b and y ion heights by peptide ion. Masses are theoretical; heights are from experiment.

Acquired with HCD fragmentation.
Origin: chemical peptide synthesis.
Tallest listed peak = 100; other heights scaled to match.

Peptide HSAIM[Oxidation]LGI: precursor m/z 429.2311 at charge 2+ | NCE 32
- 132.102 22 [y1]
- 189.123 24 [y2]
- 225.098 15 [b2]
- 278.631 62 [b5(2+)]
- 296.135 15 [b3]
- 302.207 3 [y3]
- 409.219 100 [b4]
- 556.255 81 [b5]
- 669.339 5 [b6]
- 726.360 9 [b7]

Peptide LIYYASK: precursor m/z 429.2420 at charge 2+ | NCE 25
- 147.113 1 [y1]
- 227.175 16 [b2]
- 234.145 8 [y2]
- 305.182 11 [y3]
- 316.158 2 [y5(2+)]
- 468.245 11 [y4]
- 631.309 100 [y5]
- 744.393 16 [y6]

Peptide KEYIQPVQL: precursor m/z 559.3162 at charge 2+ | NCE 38
- 132.102 42 [y1]
- 258.145 20 [b2]
- 260.160 35 [y2]
- 331.679 16 [b5(2+)]
- 421.208 28 [b3]
- 456.282 11 [y4]
- 534.292 70 [b4]
- 662.351 100 [b5]
- 759.404 6 [b6]
- 858.472 19 [b7]
- 986.531 4 [b8]